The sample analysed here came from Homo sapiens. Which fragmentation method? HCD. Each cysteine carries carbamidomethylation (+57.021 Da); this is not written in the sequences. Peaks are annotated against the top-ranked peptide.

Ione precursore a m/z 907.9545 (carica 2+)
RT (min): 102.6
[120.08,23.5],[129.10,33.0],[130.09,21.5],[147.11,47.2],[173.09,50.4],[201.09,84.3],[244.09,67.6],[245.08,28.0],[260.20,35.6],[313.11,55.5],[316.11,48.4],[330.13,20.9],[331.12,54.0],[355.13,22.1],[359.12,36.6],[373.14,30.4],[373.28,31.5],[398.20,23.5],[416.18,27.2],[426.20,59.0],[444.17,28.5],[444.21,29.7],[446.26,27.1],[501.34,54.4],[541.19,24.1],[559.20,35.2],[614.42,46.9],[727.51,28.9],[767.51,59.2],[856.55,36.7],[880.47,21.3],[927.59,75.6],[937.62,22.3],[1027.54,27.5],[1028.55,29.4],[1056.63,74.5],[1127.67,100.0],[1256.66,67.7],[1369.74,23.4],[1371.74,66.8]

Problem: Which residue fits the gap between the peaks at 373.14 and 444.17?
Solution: With a residue mass of 71.04, alanine (A) matches the gap of 71.03.

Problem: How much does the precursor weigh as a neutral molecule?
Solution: Taking the proton mass 1.00728 off the m/z and then multiplying by 2 gives 1813.894 Da.

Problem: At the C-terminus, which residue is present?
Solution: It is lysine (K).

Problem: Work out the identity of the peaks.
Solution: 1127.67 = y_10; 201.09 = b_2; 927.59 = y_8; 1056.63 = y_9; 1371.74 = y_12; 501.34 = y_4; 173.09 = a_2; 316.11 = b_3; 147.11 = y_1; 614.42 = y_5; 856.55 = y_7; 359.12 = internal DGAD; 260.20 = y_2; 559.20 = b_6; 129.10 = y_1-18; 373.28 = y_3; 373.14 = b_4; 727.51 = y_6; 444.17 = b_5; 245.08 = internal ED; 416.18 = a_5; 541.19 = b_6-18; 355.13 = b_4-18; 130.09 = y_1-17; 330.13 = internal EAE

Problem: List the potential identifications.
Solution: AEDGADEAEAEIIQLLK, 0.99
Likely interfering peptide: ENSLITQFTSFVAVEK (2+, m/z 906.97): 244.09 = b_2; 331.12 = b_3; 444.21 = b_4; 446.26 = y_4; 1027.54 = y_9; 1369.74 = y_12